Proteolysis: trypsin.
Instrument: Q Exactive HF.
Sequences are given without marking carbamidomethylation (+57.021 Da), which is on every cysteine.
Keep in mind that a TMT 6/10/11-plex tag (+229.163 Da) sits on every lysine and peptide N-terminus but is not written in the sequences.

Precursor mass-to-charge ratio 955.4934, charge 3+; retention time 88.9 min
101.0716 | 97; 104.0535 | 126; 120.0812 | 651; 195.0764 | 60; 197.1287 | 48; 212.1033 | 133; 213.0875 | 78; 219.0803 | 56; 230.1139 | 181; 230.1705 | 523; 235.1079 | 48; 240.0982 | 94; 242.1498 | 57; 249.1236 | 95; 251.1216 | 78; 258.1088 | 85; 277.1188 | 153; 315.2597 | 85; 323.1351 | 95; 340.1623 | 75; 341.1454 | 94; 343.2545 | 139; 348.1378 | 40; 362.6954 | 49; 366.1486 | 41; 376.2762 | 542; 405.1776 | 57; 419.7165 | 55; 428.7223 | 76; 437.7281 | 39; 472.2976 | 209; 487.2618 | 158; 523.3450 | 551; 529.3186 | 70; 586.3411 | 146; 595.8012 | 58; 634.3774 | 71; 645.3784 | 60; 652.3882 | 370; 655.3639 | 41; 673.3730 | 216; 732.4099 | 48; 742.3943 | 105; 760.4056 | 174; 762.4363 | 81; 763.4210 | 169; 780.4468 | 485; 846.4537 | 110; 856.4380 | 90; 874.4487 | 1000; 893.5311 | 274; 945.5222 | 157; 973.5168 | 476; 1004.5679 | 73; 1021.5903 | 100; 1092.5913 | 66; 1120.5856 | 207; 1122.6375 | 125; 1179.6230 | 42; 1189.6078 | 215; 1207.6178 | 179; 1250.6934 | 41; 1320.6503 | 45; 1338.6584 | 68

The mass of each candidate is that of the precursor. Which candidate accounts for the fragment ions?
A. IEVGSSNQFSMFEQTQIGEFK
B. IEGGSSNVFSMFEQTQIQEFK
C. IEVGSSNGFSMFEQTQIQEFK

IEGGSSNVFSMFEQTQIQEFK, candidate B.

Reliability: high, 99%
Fragment assignments:
101.0716: immonium Q
104.0535: immonium M
120.0812: immonium F
212.1033: int(QT-H2O)
219.0803: int(SM)
230.1139: int(QT)
230.1705: whole tag
235.1079: int(FS)
240.0982: int(EQ-H2O)
242.1498: int(QI)
249.1236: int(FE-CO)
258.1088: int(EQ)
277.1188: int(FE)
315.2597: a1
343.2545: b1
348.1378: int(FSM-H2O)
366.1486: int(FSM)
376.2762: y1
405.1776: int(FEQ)
472.2976: b2
523.3450: y2
529.3186: b3
586.3411: b4
634.3774: y3-H2O
645.3784: a5
652.3882: y3
655.3639: b5-H2O
673.3730: b5
732.4099: a6
742.3943: b6-H2O
760.4056: b6
762.4363: y4-H2O
763.4210: y4-NH3
780.4468: y4
846.4537: a7
856.4380: b7-H2O
874.4487: b7
893.5311: y5
945.5222: a8
973.5168: b8
1004.5679: y6-NH3
1021.5903: y6
1092.5913: a9
1120.5856: b9
1122.6375: y7
1179.6230: a10
1189.6078: b10-H2O
1207.6178: b10
1250.6934: y8
1320.6503: b11-H2O
1338.6584: b11